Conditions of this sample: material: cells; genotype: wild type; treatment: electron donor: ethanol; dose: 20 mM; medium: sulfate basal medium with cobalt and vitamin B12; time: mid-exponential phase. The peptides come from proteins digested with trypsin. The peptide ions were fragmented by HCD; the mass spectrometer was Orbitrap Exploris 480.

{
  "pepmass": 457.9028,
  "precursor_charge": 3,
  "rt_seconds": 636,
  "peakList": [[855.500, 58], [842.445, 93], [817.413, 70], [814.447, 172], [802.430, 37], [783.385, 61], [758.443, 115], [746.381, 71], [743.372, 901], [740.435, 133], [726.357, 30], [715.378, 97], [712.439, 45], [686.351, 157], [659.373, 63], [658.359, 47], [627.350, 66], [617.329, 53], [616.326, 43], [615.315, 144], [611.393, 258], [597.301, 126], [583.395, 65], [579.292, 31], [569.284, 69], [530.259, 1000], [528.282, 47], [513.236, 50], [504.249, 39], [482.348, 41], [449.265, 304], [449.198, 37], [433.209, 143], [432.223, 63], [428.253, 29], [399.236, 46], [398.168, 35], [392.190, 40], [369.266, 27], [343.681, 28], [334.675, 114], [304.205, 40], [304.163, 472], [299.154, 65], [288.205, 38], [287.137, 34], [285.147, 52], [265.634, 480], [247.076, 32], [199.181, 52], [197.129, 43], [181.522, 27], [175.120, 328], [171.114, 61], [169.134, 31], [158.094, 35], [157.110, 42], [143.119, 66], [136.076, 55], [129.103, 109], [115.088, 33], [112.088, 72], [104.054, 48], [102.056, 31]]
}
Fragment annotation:
530.259  y(4)
743.372  b(7)
265.634  y(4)²⁺
304.163  y(2)
175.120  y(1)
814.447  a(8)
686.351  b(6)
615.315  b(5)
433.209  y(3)
597.301  b(5)-H2O
334.675  b(6)-H2O²⁺
715.378  a(7)
842.445  b(8)
112.088  imm. R-NH3
299.154  b(5)-H2O²⁺
513.236  y(4)-NH3
528.282  b(4)
658.359  a(6)
399.236  b(3)
197.129  int VP
157.110  y(1)-H2O
158.094  y(1)-NH3
287.137  y(2)-NH3
102.056  imm. E
169.134  int VP-CO
343.681  b(6)²⁺
ID: RLEESAGVPEER 0.99
Molecular formula: C56H94N18O22; Error: +5.5 ppm; Intensity explained: 66%; Cleavages seen: 9 of 11; Protein: Two-component system response regulator (C3Y92_18975, A0A4P6HUN4); Protein positions: 73-84; Order taken from the database: R1-E3